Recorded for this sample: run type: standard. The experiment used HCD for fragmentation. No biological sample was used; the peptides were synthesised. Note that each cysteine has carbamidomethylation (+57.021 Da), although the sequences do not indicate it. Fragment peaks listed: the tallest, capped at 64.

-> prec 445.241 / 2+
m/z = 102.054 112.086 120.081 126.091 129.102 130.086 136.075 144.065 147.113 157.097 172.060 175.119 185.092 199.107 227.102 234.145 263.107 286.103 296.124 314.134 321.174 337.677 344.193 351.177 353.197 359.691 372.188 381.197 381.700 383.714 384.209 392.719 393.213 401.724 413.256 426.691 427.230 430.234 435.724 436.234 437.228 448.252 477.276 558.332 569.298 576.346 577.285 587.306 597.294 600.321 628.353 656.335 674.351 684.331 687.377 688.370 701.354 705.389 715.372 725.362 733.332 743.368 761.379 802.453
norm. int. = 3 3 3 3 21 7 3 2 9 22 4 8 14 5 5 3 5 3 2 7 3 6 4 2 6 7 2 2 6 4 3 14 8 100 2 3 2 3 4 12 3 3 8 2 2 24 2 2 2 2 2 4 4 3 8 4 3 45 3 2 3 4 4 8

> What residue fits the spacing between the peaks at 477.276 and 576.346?
The residue matching the gap of 99.070 is valine (V), residue mass 99.068.

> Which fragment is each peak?
y1+ at 147.113, y2+ at 234.145, y3+ at 321.174, y4+ at 477.276, y5+ at 576.346, y6+ at 705.389, y6++ at 353.197, y7++ at 401.724, b2+ at 185.092, b3+ at 314.134, b6+ at 656.335, b7+ at 743.368, b7++ at 372.188, y1-H2O+ at 129.102, y1-NH3+ at 130.086, y5-H2O+ at 558.332, y6-H2O+ at 687.377, y6-H2O++ at 344.193, y7-H2O++ at 392.719, y7-NH3++ at 393.213, b3-H2O+ at 296.124, b7-H2O+ at 725.362, a2+ at 157.097, a7+ at 715.372, prec-H2O++ at 436.234, internal-PE-CO at 199.107, internal-PE at 227.102, immonium E at 102.054, immonium R-NH3 at 112.086

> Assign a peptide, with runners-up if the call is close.
SPEVRSSK
Probability: 99%
Other contenders: nothing close

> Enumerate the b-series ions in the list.
b2, b3, b6 and b7.

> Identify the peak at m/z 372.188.
Ion: b7++. m/z: 372.188. Corresponds to the first 7 residues (SPEVRSS), charge 2+.

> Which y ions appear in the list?
y1, y2, y3, y4, y5, y6 and y7.